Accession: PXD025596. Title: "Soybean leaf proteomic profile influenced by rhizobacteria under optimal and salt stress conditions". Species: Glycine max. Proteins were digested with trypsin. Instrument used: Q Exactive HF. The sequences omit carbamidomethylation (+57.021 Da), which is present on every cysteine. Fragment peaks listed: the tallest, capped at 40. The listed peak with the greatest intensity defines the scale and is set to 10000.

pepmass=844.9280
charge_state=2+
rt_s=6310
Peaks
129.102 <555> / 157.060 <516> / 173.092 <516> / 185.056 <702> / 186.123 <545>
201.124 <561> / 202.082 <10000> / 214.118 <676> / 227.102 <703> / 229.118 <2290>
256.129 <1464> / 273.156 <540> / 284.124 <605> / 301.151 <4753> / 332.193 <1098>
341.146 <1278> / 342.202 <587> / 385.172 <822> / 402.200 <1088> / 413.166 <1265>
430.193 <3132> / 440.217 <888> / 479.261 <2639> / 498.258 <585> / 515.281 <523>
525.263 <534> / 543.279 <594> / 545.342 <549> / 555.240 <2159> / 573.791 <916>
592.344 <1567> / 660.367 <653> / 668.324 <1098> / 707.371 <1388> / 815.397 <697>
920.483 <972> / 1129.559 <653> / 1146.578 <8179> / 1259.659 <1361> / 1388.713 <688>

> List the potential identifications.
SNVELPENVDIFGQK (high, 99%)

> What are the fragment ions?
129.102	y_1-H2O
185.056	b_2-NH3
186.123	internal-NV-CO
201.124	internal-VE-CO
202.082	b_2
214.118	internal-NV
227.102	internal-PE
229.118	internal-VE
273.156	a_3
284.124	b_3-NH3
301.151	b_3
332.193	y_3
341.146	internal-PEN
342.202	internal-VEL
402.200	a_4
413.166	b_4-NH3
430.193	b_4
440.217	internal-PENV
479.261	y_4
515.281	a_5
525.263	y_9(2+)
543.279	b_5
555.240	internal-PENVD
573.791	y_10(2+)
592.344	y_5
668.324	internal-PENVDI
707.371	y_6
920.483	y_8
1129.559	y_10-NH3
1146.578	y_10
1259.659	y_11
1388.713	y_12

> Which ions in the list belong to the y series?
y3, y4, y5, y6, y8, y9, y10, y11 and y12.

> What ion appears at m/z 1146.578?
Identity of m/z 1146.578: y_10 - the last 10 residues (PENVDIFGQK), charge 1+.

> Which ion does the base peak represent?
That peak, m/z 202.082, is b_2: the first 2 residues (SN), charge 1+.

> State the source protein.
Plastid lipid-associated protein/fibrillin conserved domain-containing protein (LOC100803742, I1J4S3), residues 282 to 296.